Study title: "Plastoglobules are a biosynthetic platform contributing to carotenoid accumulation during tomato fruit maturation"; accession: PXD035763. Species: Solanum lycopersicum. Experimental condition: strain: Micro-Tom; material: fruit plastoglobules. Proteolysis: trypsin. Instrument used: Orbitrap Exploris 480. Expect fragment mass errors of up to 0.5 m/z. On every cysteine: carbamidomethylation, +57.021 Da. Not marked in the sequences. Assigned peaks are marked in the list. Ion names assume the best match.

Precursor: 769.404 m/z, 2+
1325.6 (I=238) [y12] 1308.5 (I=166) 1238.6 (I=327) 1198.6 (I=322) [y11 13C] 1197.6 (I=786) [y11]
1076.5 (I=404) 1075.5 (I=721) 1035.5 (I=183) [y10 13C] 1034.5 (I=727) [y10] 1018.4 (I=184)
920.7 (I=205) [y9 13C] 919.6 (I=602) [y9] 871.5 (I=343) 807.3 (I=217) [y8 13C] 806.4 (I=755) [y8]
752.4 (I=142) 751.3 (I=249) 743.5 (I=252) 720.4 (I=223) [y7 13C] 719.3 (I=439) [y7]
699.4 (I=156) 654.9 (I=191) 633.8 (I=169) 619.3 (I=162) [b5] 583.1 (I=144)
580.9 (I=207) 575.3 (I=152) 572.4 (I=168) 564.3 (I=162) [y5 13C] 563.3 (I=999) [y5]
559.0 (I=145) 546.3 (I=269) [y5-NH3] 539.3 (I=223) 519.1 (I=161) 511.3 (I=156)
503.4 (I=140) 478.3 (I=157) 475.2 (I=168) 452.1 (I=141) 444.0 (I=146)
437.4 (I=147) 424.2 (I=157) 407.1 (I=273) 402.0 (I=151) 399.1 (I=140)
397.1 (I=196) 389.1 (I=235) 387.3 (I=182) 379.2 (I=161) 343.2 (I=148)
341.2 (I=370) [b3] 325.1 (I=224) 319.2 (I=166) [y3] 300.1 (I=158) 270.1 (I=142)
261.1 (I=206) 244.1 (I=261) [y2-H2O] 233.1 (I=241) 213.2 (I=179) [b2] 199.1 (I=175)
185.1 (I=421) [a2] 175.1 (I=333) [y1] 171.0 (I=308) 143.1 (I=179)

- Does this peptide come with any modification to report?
  No, none to report.

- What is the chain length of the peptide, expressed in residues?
  Length: 14 residues.

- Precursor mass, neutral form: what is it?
  1536.793 Da, obtained as 2 × (m/z − 1.00728).

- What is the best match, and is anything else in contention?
  LVQYDLSGVPFGSR (prob. 99%)